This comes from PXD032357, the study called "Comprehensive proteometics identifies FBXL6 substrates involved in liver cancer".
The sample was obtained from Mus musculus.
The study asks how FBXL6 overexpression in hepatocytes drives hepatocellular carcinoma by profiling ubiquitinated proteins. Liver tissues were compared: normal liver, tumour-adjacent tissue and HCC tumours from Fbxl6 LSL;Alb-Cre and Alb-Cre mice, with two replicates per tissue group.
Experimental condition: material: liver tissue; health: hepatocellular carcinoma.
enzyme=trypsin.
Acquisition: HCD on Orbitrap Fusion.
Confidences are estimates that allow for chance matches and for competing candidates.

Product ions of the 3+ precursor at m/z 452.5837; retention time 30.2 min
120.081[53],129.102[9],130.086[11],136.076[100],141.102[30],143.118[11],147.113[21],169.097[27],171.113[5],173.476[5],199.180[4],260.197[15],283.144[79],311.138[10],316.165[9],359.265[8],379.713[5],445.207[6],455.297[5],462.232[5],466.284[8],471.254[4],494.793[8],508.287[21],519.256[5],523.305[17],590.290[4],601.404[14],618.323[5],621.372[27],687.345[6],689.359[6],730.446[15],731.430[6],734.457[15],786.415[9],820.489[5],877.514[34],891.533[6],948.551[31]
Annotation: immonium F at 120.081, y1-H2O at 129.102, y1-NH3 at 130.086, immonium Y at 136.076, internal-PA-CO at 141.102, y1 at 147.113, internal-PA at 169.097, y2 at 260.197, a2 at 283.144, b2 at 311.138, internal-FPA at 316.165, y3 at 359.265, internal-PAFE at 445.207, internal-K(gg)VL at 455.297, internal-EK(gg)V at 471.254, internal-FEK(gg) at 519.256, y8++ at 523.305, internal-AFEK(gg) at 590.290, y4 at 601.404, internal-FEK(gg)V at 618.323, internal-PAFEK(gg) at 687.345, y5 at 730.446, internal-PAFEK(gg)V at 786.415, y6 at 877.514, y7 at 948.551
Potential peptides: {"YFPAFEK(gg)VLK": "99%"}
Mods: a diglycine remnant of ubiquitin on K7
Elemental formula: C67H98N14O16
Precursor error: +0.6 ppm
Intensity explained: 80%
Bond coverage: 8 of 9
Stretches of unproven order: Y1-F2